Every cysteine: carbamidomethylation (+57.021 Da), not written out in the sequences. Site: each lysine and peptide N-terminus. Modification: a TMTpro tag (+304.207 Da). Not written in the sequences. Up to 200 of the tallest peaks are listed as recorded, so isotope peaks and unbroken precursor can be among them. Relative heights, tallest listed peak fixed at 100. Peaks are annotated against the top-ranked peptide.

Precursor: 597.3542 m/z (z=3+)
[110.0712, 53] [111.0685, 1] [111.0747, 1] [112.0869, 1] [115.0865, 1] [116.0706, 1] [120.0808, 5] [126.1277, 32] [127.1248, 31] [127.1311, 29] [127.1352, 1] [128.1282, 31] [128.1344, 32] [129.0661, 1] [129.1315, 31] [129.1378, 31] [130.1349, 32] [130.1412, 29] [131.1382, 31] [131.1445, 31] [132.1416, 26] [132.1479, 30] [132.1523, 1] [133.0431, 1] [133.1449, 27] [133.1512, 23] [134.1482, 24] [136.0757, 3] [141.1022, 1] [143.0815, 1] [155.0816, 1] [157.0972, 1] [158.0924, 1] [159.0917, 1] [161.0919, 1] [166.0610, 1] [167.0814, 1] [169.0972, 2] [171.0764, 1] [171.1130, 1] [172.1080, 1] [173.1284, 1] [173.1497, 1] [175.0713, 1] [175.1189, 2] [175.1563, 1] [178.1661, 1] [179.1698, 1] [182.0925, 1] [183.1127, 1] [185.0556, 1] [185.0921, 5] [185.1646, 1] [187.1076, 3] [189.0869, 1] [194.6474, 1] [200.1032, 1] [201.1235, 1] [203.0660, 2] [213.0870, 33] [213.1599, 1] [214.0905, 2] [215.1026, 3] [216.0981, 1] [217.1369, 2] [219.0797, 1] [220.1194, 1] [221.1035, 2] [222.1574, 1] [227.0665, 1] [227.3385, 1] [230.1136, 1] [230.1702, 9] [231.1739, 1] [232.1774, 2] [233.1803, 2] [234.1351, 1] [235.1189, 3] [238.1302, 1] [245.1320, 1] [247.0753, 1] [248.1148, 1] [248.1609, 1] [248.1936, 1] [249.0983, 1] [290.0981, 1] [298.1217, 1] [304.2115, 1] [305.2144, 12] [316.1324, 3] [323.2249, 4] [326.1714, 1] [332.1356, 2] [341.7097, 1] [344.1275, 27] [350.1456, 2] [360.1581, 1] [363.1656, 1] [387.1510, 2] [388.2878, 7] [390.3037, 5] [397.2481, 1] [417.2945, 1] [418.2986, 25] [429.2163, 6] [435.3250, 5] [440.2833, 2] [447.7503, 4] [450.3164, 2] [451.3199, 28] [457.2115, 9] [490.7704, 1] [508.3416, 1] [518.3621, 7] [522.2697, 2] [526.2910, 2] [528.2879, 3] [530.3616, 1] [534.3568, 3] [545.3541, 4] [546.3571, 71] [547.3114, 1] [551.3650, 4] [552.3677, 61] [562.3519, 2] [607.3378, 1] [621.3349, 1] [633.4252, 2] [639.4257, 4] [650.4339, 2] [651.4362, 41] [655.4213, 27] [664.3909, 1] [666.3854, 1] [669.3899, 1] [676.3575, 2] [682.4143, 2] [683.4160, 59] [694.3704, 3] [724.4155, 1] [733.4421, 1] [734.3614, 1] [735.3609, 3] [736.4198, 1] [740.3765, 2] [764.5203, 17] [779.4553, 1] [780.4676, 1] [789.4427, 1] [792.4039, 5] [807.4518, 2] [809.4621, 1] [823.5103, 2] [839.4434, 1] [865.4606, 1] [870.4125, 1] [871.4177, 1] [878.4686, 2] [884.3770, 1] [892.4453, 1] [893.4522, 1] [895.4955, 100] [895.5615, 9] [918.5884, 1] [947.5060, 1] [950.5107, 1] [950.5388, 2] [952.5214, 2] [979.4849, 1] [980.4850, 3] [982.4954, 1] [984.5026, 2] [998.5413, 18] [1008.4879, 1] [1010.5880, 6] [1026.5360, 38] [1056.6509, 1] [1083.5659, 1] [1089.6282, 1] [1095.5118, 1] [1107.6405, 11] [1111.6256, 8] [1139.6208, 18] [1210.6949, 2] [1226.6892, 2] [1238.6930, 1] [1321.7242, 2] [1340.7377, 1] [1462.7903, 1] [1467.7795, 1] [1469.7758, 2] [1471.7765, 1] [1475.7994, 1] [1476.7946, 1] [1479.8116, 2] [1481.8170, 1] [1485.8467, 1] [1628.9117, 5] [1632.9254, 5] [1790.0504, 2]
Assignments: 110.07 = imm. H, 111.07 = imm. H M+1, 126.13 = tag reporter, 127.12 = tag reporter, 127.13 = tag reporter, 127.14 = tag reporter, 128.13 = tag reporter, 128.13 = tag reporter, 129.13 = tag reporter, 129.14 = tag reporter, 130.13 = tag reporter, 130.14 = tag reporter, 131.14 = tag reporter, 131.14 = tag reporter, 132.14 = tag reporter, 132.15 = tag reporter, 132.15 = tag reporter, 133.14 = tag reporter, 133.15 = tag reporter, 134.15 = tag reporter, 173.13 = int. VT-CO, 183.11 = int. VT-H2O, 185.09 = int. PD-CO, 185.16 = int. LV-CO, 201.12 = int. VT, 213.09 = int. PD, 213.16 = int. LV, 214.09 = int. PD M+1, 217.14 = int. ML-CO, 219.08 = int. DM-CO, 235.12 = int. HP, 245.13 = int. ML, 247.08 = int. DM, 305.21 = intact tag, 344.13 = int. PDM, 350.15 = int. HPD, 360.16 = int. DML, 390.30 = a_1, 418.30 = b_1, 451.32 = y_1, 457.21 = int. PDML, 518.36 = a_2, 534.36 = y_2-H2O, 546.36 = b_2, 552.37 = y_2, 633.43 = y_3-H2O, 651.44 = y_3, 655.42 = a_3, 666.39 = b_3-NH3, 683.42 = b_3, 764.52 = y_4, 780.47 = b_4, 878.47 = b_5-NH3, 895.50 = b_5, 895.56 = y_5, 998.54 = a_6, 1010.59 = y_6, 1026.54 = b_6, 1089.63 = y_7-H2O, 1107.64 = y_7, 1111.63 = a_7, 1139.62 = b_7, 1210.69 = a_8, 1226.69 = y_8-H2O, 1238.69 = b_8, 1321.72 = b_9-H2O, 1790.05 = precursor
Proposed sequence: LQHPDMLVTK
How sure: 0.99
Chemical formula: C68[13C]14H138N16[15N]4O21S | Precursor mass error: -0.5 ppm | Matched intensity: 85% | Protein's organism: Rattus norvegicus | Measured neutral mass: 1789.041 Da | Order not fixed by the main ion series: none

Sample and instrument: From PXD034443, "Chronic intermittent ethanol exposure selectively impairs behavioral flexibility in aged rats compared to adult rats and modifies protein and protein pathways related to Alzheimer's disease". In terms of species, the sample is from Rattus norvegicus. Conditions of this sample: material: hippocampus; time: young adult (8 weeks old at start); tmt mix: ethanol gavage and water gavage rats; fraction: 10. The proteins had been digested by trypsin. Instrument = Q Exactive HF.